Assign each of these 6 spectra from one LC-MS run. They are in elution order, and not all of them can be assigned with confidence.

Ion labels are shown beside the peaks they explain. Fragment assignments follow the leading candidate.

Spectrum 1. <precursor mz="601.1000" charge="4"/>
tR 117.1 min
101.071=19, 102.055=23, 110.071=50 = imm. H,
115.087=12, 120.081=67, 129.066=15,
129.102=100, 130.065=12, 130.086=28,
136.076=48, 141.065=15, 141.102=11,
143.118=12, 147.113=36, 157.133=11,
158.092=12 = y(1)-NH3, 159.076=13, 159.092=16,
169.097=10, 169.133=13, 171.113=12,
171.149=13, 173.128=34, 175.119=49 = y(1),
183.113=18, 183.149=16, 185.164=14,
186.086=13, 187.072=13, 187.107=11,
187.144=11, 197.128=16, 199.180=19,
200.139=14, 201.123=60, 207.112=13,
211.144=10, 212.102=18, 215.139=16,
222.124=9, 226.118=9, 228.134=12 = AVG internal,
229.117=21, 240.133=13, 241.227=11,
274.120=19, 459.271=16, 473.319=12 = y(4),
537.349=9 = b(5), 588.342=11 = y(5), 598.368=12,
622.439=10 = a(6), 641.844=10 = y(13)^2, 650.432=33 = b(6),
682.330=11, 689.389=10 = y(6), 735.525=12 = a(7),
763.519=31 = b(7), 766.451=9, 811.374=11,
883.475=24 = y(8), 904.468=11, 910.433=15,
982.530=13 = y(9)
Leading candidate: GRLPLLLVANAGTAAVGHTDKIGR at M+1
Estimated probability: 0.55
Alternative assignments: GRLPLLLVAN(+0.98)AGTAAVGHTDKIGR (confidence 0.35)
A deamidated peptide is hard to tell from a heavier isotope of the unmodified one.

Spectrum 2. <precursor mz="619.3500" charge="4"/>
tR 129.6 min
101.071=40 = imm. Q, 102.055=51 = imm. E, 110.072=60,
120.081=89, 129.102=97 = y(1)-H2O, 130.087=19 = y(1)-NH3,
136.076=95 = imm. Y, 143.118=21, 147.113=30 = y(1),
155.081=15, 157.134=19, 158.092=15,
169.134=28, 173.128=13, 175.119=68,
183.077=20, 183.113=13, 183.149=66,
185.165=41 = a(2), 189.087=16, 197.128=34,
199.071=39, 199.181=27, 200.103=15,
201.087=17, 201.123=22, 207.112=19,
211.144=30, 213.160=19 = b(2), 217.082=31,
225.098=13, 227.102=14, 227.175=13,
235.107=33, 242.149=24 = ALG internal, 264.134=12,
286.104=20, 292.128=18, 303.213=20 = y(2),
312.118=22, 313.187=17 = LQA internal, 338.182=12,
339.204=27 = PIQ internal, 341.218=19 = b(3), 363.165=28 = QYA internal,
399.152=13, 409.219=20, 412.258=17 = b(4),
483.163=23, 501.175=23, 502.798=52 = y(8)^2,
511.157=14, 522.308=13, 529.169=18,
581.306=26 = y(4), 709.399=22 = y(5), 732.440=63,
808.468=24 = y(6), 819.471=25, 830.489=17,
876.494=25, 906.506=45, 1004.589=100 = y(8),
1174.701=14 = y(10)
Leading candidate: VLQALGSEPIQYAVPVVKYDRK at M+1
Estimated probability: 0.85
Alternative assignments: none close
Cleavages seen: 10 of 21
Species: Homo sapiens

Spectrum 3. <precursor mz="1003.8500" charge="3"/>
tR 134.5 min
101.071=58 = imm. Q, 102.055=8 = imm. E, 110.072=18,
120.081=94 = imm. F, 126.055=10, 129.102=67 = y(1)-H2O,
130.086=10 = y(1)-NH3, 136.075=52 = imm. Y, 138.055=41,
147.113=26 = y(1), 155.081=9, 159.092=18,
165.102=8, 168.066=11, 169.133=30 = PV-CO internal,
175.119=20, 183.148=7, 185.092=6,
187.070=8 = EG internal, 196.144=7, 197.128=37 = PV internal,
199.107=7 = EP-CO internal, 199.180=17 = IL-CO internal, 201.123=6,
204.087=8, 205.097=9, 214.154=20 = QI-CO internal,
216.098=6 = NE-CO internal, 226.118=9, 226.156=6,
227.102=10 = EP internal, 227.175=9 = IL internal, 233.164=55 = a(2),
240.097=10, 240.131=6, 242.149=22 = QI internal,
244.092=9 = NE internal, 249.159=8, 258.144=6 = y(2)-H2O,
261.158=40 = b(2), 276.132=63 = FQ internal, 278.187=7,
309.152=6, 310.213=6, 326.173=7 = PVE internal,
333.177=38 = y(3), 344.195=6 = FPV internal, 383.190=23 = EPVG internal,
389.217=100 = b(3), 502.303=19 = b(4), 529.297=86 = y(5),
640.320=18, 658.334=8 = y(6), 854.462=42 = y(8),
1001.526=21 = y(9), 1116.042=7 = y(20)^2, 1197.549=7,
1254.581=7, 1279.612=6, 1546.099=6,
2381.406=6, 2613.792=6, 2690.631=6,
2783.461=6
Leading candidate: IFQILYANEGESKKEQEFPVEPVGEK at M+1
Estimated probability: 0.90
Alternative assignments: none close
Cleavages seen: 10 of 25
Species: Homo sapiens

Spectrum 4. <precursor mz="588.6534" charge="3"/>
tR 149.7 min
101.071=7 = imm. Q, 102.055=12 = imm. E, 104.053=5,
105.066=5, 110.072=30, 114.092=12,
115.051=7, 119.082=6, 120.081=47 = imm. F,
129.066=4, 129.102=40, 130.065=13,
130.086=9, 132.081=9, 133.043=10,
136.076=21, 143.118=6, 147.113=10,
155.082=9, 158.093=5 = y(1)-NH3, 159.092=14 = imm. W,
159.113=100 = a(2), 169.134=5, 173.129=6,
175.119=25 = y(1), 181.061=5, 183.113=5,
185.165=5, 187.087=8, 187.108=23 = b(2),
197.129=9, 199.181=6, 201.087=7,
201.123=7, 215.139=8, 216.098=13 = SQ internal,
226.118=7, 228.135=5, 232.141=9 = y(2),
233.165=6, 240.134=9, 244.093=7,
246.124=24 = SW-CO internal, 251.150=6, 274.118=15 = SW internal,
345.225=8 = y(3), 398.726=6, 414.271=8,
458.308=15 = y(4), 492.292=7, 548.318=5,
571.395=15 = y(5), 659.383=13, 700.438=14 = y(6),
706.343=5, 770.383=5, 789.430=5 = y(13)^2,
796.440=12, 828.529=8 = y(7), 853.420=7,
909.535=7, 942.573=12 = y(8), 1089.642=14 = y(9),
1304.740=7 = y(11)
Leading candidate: SVSWSQFNKEILLGR
Estimated probability: 0.99
Alternative assignments: none close
Cleavages seen: 11 of 14
Species: Homo sapiens

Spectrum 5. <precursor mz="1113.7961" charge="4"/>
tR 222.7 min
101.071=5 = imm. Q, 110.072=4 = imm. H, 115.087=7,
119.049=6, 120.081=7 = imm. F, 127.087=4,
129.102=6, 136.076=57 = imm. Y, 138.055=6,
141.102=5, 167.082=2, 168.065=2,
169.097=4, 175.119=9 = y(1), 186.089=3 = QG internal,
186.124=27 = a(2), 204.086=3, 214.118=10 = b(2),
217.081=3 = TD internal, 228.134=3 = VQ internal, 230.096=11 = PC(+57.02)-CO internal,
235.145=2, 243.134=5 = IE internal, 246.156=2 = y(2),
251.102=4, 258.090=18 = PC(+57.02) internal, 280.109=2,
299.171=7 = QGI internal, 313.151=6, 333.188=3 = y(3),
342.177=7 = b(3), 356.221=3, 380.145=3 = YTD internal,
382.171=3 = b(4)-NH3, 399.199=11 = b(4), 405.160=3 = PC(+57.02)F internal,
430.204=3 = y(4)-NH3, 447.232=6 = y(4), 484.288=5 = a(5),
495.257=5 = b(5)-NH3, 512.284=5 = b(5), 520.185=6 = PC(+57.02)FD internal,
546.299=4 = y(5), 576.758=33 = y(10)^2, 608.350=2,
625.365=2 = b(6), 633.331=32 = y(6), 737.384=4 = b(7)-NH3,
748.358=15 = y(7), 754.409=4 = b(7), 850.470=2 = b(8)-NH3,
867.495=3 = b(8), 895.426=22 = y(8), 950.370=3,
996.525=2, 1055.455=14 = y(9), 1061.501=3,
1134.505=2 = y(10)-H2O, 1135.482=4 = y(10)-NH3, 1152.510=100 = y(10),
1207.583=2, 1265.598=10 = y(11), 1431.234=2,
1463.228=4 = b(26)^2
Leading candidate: NVQGIIEILKGM(+15.99)QELGVHPDQETYTDYVIPC(+57.02)FDSVNSAR
Estimated probability: 0.99
Alternative assignments: none close
Cleavages seen: 19 of 38
Species: Homo sapiens

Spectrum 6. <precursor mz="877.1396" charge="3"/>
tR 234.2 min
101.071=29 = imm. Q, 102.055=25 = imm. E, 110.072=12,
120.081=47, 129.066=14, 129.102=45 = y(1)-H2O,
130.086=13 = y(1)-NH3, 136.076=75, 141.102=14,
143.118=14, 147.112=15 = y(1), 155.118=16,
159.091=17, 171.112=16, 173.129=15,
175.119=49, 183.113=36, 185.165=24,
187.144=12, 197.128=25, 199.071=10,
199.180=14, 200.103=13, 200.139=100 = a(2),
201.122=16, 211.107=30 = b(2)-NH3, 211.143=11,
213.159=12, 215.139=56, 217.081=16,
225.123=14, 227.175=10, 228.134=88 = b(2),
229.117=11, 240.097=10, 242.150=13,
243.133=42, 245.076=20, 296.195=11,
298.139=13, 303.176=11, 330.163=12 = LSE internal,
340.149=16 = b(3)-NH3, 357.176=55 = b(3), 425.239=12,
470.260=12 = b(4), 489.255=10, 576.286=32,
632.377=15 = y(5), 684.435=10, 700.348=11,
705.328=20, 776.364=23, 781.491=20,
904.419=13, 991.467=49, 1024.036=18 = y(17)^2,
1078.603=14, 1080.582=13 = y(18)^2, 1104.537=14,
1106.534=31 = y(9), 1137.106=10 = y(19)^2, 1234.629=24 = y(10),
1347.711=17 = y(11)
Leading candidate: NLELLSEIEQLIKDTEELRSEK
Estimated probability: 0.90
Alternative assignments: none close
Cleavages seen: 9 of 21
Species: Homo sapiens

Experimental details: Sample from Homo sapiens. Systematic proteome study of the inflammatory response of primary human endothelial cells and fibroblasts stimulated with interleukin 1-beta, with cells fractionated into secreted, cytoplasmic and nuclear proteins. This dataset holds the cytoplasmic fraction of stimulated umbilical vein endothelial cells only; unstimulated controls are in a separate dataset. The peptides come from proteins digested with trypsin. The spectra were recorded with HCD fragmentation.